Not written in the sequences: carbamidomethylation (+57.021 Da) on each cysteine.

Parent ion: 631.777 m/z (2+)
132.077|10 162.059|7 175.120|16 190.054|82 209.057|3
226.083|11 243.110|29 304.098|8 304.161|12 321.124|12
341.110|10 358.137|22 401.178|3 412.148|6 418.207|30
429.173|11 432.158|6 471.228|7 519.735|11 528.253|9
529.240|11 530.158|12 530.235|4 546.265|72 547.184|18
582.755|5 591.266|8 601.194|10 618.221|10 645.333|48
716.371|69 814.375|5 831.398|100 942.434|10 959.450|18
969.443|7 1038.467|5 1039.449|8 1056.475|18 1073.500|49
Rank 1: [Acetyl]-M[Oxidation]NQDAVQNER, high, 99%
PTMs: acetylation on the N-terminus and oxidation on M1
Calculated mass: 1261.5357 Da
Explained intensity: 87%
Protein: Photoreceptor-specific nuclear receptor (NR2E3, Q9Y5X4)
Species: Homo sapiens
Precursor neutral mass: 1261.539 Da
Order not fixed by the main ion series: none
Interpreted peaks: {"a1": 162.059, "y1": 175.120, "b1": 190.054, "internal NQ": 243.110, "b2": 304.098, "y2": 304.161, "internal NQD": 358.137, "y3-17": 401.178, "y3": 418.207, "internal NQDA": 429.173, "b3": 432.158, "y8-18^2": 471.228, "y4-18": 528.253, "y4-17": 529.240, "b4-17": 530.158, "y4": 546.265, "b4": 547.184, "b5-17": 601.194, "b5": 618.221, "y5": 645.333, "y6": 716.371, "y7-17": 814.375, "y7": 831.398, "y8-17": 942.434, "y8": 959.450, "y9-17": 1056.475, "y9": 1073.500}

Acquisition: In terms of species, the sample is from Homo sapiens. Acquired with HCD fragmentation.